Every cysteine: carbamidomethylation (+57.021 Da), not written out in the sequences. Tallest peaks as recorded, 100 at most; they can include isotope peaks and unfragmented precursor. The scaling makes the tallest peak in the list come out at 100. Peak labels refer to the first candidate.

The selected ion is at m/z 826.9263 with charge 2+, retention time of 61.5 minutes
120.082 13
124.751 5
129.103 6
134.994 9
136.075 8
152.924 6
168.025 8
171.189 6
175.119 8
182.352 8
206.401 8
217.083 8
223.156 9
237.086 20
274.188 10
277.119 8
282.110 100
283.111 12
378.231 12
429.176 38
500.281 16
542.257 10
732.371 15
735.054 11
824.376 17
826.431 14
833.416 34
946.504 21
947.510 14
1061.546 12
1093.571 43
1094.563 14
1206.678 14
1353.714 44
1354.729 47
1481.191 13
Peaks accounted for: 175.119 (y1), 274.188 (y2), 500.281 (y4), 732.371 (y6), 833.416 (y7), 946.504 (y8), 1093.571 (y9), 1206.678 (y10), 1353.714 (y11), 282.110 (b2-H2O), 429.176 (b3-H2O), 542.257 (b4-H2O), 277.119 (internal EF), 120.082 (Imm-F), 283.111 (b2-H2O M+1), 947.510 (y8 M+1)
Peptide matches:
  (+42.01)-QEFLFLTTMPEVR | 99%
PTMs: acetylation on the N-terminus; Molecular formula: C76H117N17O22S; Calculated mass: 1651.8280 Da; Intensity explained: 63%; Bond coverage: 9 of 12; Protein match: Carbohydrate sulfotransferase 10 (CHST10, O43529); Position in protein: 39-51

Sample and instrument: Material from Homo sapiens was analysed. The enzyme used for digestion was trypsin. Fragmentation: HCD.